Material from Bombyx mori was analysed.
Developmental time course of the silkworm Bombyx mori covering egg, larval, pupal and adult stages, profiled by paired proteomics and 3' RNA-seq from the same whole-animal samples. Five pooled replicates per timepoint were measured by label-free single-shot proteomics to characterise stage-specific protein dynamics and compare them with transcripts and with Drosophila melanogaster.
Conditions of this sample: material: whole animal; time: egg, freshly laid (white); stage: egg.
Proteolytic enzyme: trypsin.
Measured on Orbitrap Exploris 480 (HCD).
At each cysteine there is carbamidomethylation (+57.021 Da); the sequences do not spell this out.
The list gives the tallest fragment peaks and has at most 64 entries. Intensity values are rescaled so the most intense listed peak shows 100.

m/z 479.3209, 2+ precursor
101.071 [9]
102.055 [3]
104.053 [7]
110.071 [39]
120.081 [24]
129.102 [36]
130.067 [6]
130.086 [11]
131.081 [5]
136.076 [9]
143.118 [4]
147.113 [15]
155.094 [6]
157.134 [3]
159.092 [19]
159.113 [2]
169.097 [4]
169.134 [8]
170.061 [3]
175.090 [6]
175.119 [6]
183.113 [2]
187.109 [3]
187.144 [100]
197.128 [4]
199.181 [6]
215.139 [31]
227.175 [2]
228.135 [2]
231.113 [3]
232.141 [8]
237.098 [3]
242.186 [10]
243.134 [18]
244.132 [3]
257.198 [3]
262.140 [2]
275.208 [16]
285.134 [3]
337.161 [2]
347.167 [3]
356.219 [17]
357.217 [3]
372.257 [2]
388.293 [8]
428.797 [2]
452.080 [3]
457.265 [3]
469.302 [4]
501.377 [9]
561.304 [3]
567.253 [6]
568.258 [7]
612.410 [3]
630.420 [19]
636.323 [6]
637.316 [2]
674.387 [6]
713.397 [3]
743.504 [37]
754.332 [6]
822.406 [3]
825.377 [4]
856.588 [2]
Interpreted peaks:
| m/z | ion |
|---|---|
| 102.055 | imm. E |
| 129.102 | y1-H2O |
| 130.086 | y1-NH3 |
| 147.113 | y1 |
| 187.144 | a2 |
| 197.128 | b2-H2O |
| 199.181 | LI-CO internal |
| 215.139 | b2 |
| 227.175 | LI internal |
| 242.186 | LK internal |
| 243.134 | IE internal |
| 257.198 | y2-H2O |
| 275.208 | y2 |
| 356.219 | LIE internal |
| 372.257 | y6++ |
| 388.293 | y3 |
| 428.797 | y7++ |
| 457.265 | b4 |
| 469.302 | LIEI internal |
| 501.377 | y4 |
| 612.410 | y5-H2O |
| 630.420 | y5 |
| 743.504 | y6 |
| 856.588 | y7 |
ID: TLIEILKK (confident)
Modifications: none; Formula: C45H84N10O12; Monoisotopic mass: 956.6270 Da; Bonds covered: 7 of 7; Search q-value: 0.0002; Neutral mass: 956.627 Da; Order not shown by the fragments: none